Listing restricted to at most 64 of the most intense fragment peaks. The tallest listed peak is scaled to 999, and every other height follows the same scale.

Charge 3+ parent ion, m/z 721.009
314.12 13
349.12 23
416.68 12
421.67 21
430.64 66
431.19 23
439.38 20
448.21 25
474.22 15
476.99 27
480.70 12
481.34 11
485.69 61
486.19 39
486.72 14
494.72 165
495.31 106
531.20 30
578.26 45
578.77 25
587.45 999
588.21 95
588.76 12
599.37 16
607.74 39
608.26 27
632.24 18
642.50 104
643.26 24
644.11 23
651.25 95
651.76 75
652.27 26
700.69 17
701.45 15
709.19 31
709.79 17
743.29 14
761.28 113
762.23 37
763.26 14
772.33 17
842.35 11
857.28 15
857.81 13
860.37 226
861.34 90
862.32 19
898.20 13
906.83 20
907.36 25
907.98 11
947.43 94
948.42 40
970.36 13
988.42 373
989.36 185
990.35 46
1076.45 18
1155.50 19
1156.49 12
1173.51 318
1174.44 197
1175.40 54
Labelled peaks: no ion series assigned
Best hit: none found

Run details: The specimen is from Homo sapiens. Digestion enzyme: trypsin. The instrument in this experiment was LTQ Orbitrap Velos. The fragment scans are low resolution (about ±0.5 m/z).